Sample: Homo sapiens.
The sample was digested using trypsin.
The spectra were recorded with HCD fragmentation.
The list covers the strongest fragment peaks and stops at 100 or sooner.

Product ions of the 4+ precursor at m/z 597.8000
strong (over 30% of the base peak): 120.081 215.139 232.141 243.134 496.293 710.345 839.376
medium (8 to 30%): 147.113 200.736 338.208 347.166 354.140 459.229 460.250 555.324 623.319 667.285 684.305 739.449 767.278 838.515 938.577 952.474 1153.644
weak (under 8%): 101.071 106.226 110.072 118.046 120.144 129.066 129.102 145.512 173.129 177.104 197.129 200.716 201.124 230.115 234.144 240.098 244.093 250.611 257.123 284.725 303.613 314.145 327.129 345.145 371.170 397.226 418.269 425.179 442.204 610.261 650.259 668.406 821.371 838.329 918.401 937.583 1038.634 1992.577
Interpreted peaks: y1 = 147.113, y2 = 234.144, y4 = 418.269, y5 = 555.324, y6 = 668.406, y7 = 739.449, y8 = 838.515, y9 = 937.583, y10 = 1038.634, y11 = 1153.644, b2 = 257.123, b3 = 371.170, b4 = 442.204, b7 = 684.305, b9 = 918.401, y1-H2O = 129.102, y4-NH3++ = 201.124, b2-NH3 = 240.098, b3-NH3 = 354.140, b4-NH3 = 425.179, b6-NH3 = 610.261, b7-NH3 = 667.285, a1 = 101.071, int(QNA) = 314.145, imm H = 110.072, imm F = 120.081
First choice: QQNAQGGFSSTQ(deam)DTVVALHALSK (prob. 75%); or QQNAQGGFSSTQDTVVALHALSK picked at isotope +1 (prob. 20%)
Protein: Alpha-2-macroglobulin (A2M, P01023) | Protein positions: 1241-1263 | Measured neutral mass: 2387.171 Da